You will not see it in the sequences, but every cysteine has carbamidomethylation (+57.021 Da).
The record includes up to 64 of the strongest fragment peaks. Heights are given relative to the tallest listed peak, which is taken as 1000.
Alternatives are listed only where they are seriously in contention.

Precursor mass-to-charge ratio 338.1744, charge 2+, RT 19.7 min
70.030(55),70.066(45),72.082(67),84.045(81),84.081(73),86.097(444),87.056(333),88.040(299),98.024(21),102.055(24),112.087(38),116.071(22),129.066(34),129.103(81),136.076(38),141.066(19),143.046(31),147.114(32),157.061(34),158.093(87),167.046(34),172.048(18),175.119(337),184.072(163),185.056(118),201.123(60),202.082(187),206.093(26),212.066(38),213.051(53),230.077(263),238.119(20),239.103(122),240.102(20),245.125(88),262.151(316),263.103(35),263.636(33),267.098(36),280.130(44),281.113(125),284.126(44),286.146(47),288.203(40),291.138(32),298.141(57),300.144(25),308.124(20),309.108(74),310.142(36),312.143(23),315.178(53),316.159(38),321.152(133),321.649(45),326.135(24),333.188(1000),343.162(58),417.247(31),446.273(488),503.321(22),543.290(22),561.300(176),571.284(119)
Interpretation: GGDLGTR (0.90)
Calculated monoisotopic mass: 674.3348 Da
Precursor error: -0.7 ppm
Intensity explained: 58%
Cleavages seen: 4 of 6
Species: Mus musculus
Assigned peaks: 86.097 is Imm-L/I; 87.056 is a2+; 88.040 is Imm-D; 112.087 is Imm-R-NH3; 158.093 is y1-NH3+; 175.119 is y1+; 202.082 is a3+; 212.066 is b3-H2O+; 230.077 is b3+; 315.178 is y3-H2O+; 316.159 is y3-NH3+; 333.188 is y3+; 343.162 is b4+; 446.273 is y4+; 543.290 is y5-H2O+; 561.300 is y5+

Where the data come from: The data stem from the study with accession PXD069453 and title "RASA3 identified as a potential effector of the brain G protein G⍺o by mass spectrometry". Derived from Mus musculus. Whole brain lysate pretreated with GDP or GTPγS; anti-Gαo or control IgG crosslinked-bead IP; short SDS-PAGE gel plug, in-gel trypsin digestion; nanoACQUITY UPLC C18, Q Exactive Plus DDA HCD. The sample: material: whole brain lysate immunoprecipitate; treatment: control IgG IP; extract: gel plug in-gel tryptic digest. Peptides were produced with trypsin as the protease. These are HCD spectra acquired on Q Exactive Plus.